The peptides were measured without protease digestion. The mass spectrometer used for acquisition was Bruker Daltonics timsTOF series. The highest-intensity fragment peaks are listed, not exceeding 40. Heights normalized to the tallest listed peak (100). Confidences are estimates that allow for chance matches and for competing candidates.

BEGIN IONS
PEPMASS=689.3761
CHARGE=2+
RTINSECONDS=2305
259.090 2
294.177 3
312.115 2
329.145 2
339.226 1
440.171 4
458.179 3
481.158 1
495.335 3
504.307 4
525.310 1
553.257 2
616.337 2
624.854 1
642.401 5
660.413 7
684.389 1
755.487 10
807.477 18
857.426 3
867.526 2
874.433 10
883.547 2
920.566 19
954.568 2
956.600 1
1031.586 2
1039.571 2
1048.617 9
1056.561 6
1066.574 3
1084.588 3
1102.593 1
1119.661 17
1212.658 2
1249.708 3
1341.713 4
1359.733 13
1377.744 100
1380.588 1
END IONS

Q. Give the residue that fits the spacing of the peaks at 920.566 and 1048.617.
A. Subtraction gives 128.051, which matches the residue mass of glutamine (Q) (128.059).

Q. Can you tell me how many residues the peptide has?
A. A total of 11 residues.

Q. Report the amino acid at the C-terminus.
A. F = phenylalanine.

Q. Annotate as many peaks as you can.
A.
- 294.177: y2 +KF
- 504.307: y4 +PL
- 660.413: y5 +R
- 807.477: y6 +F
- 920.566: y7 +I
- 1048.617: y8 +Q
- 1119.661: y9 +A
- 624.854: y10^2 +E
- 259.090: b2 +EE
- 458.179: b4 +AQ
- 874.433: b7 +IFR
- 1084.588: b9 +PL
- 1212.658: b10 +K
- 1031.586: y8-17
- 616.337: y10-17^2
- 312.115: b3-18
- 440.171: b4-18
- 553.257: b5-18
- 1066.574: b9-18
- 1056.561: a9
- 1377.744: p
- 329.145: internal EAQ
- 495.335: internal RPLK

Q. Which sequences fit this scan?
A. EEAQIFRPLKF [0.99]

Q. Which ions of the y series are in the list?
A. y2, y4, y5, y6, y7, y8, y9 and y10.

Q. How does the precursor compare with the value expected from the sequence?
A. The error is -5.5 ppm, given a calculated m/z of 689.3799.

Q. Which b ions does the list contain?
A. b2, b4, b7, b9 and b10.